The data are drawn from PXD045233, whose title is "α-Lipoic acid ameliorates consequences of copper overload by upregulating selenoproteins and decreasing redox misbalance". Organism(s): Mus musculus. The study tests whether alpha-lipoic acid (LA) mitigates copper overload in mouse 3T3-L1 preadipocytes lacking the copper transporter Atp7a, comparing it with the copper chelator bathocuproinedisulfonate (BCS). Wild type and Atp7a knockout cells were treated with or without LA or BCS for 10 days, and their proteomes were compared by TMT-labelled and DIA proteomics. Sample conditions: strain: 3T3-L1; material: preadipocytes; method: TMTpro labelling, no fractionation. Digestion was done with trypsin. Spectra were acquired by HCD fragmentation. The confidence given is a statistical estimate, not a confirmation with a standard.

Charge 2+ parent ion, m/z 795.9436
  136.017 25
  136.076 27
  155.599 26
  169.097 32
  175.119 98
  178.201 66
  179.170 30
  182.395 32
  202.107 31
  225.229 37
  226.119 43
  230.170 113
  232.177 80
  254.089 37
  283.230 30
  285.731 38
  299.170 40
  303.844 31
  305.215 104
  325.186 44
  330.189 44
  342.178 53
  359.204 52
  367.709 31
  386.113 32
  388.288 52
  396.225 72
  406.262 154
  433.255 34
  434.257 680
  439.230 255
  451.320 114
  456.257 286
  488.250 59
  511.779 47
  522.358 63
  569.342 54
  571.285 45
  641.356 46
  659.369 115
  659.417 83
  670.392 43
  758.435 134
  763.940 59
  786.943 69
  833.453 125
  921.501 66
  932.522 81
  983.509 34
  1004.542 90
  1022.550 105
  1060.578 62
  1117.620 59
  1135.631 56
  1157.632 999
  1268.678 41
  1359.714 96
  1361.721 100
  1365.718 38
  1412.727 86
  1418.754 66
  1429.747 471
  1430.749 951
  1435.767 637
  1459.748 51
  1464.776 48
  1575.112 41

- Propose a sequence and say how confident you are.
  [TMTpro]-EPQVYTLPPSR (very high)

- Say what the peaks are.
  136.076 is imm Y, 175.119 is y1, 226.119 is internal PQ, 305.215 is tag ion, 325.186 is internal PQV, 342.178 is y3-NH3, 359.204 is y3, 406.262 is a1, 434.257 is b1, 439.230 is y4-NH3, 456.257 is y4, 488.250 is internal PQVY, 569.342 is y5, 641.356 is b3-H2O, 659.369 is b3, 670.392 is y6, 758.435 is b4, 786.943 is p-H2O++, 833.453 is y7, 921.501 is b5, 932.522 is y8, 1004.542 is b6-H2O, 1022.550 is b6, 1060.578 is y9, 1117.620 is b7-H2O, 1135.631 is b7, 1157.632 is y10

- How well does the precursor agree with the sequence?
  Calculation gives m/z 795.9442, hence an error of -0.7 ppm.